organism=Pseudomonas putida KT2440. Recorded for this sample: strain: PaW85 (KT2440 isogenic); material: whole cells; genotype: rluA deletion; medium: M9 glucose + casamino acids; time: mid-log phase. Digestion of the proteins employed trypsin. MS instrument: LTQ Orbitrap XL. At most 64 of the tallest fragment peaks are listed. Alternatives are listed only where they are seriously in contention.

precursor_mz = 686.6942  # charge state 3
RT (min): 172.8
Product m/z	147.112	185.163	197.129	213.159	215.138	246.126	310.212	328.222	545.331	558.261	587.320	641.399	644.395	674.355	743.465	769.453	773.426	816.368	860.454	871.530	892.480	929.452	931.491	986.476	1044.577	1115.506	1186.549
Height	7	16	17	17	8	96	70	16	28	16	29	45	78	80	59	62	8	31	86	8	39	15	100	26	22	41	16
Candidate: C(+57.02)LAERGELGEAQVVLDAVK isolated at M+1, probability 0.90
PTMs: carbamidomethylation on C1; Calculated monoisotopic mass: 2056.0623 Da; Explained intensity: 48%; Residues the ladder does not order: C1-L2, A3-E7, L15-V18
Ion assignments: 147.112 [y1], 185.163 [VL-CO internal], 213.159 [VL internal], 246.126 [a2], 545.331 [y5], 558.261 [b10 2+], 644.395 [y6], 743.465 [y7], 816.368 [b7], 871.530 [y8], 892.480 [y17 2+], 929.452 [b8], 986.476 [b9], 1115.506 [b10], 1186.549 [b11]